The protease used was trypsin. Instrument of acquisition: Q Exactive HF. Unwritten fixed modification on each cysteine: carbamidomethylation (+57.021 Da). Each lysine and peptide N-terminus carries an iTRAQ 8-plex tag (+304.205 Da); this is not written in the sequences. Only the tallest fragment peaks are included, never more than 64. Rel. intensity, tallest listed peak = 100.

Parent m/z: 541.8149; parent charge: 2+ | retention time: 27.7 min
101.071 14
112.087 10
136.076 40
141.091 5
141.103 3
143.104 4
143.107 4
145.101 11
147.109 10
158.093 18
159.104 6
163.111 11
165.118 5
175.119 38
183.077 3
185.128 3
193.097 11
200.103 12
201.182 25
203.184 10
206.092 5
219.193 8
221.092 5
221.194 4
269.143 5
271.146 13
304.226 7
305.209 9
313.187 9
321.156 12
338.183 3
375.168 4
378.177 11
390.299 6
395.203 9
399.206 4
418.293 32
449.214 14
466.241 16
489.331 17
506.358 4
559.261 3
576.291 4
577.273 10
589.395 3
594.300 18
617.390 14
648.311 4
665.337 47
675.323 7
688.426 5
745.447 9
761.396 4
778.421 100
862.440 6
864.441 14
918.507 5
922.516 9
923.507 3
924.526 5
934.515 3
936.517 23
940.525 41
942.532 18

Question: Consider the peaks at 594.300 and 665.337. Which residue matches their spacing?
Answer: That is a gap of 71.037, so it matches alanine (A) (residue mass 71.037).

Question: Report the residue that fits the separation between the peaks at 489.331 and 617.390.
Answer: That is a gap of 128.059, so it matches glutamine (Q) (residue mass 128.059).

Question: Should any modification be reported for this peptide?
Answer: The answer is no.

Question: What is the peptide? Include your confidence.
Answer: LAQAGYR (high, 99%)

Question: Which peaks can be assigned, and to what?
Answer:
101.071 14 imm Q
112.087 10 imm R-NH3
136.076 40 imm Y
141.091 5 none
141.103 3 none
143.104 4 none
143.107 4 none
145.101 11 none
147.109 10 none
158.093 18 y1-NH3
159.104 6 none
163.111 11 none
165.118 5 none
175.119 38 y1
183.077 3 none
185.128 3 none
193.097 11 internal GY-CO
200.103 12 internal AQ
201.182 25 none
203.184 10 none
206.092 5 none
219.193 8 none
221.092 5 internal GY
221.194 4 none
269.143 5 none
271.146 13 none
304.226 7 none
305.209 9 none
313.187 9 none
321.156 12 y2-NH3
338.183 3 y2
375.168 4 none
378.177 11 y3-NH3
390.299 6 a1
395.203 9 y3
399.206 4 none
418.293 32 b1
449.214 14 y4-NH3
466.241 16 y4
489.331 17 b2
506.358 4 none
559.261 3 none
576.291 4 none
577.273 10 y5-NH3
589.395 3 a3
594.300 18 y5
617.390 14 b3
648.311 4 y6-NH3
665.337 47 y6
675.323 7 none
688.426 5 b4
745.447 9 b5
761.396 4 none
778.421 100 none
862.440 6 none
864.441 14 none
918.507 5 none
922.516 9 none
923.507 3 none
924.526 5 none
934.515 3 none
936.517 23 none
940.525 41 none
942.532 18 none